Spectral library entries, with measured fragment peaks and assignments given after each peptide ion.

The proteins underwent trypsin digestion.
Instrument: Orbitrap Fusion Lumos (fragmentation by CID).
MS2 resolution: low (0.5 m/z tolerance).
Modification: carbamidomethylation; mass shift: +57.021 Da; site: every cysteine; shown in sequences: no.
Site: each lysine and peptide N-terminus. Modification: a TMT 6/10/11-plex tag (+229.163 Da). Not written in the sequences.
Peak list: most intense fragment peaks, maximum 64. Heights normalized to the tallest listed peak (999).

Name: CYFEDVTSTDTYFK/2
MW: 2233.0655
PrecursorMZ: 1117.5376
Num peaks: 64
376.4 118 y1
390.3 120 b1
523.4 197 y2
524.4 78 y2+i
553.3 81 b2
686.6 90 y3
700.4 95 b3
701.4 98
787.5 638 y4
788.5 382 y4+i
789.6 68
829.4 195 b4
830.5 210
831.5 130
831.8 108
832.2 216
832.5 228 y12-18^2
833.0 130
902.6 98 y5
903.6 91
944.5 999 b5
945.5 824
946.5 210
1003.5 114 y6
1004.6 101
1013.0 76
1039.6 65
1043.6 251 b6
1044.5 247
1045.6 100
1072.6 114 y7-18
1073.0 71
1090.6 211 y7
1091.7 209
1096.1 147
1096.6 87
1100.1 71
1100.6 114
1101.6 86
1109.1 204
1144.6 132 b7
1145.6 154
1146.6 59
1191.7 321 y8
1192.7 414
1193.7 101
1290.8 435 y9
1291.8 706
1292.8 202
1405.9 144 y10
1406.8 262
1447.7 302 b10
1448.7 592
1449.8 250
1513.9 105
1534.8 86 y11
1535.9 116
1549.8 69
1683.0 151
1712.9 78
1846.0 122
1859.9 125
1861.0 60
1975.1 61
P(correct): 99%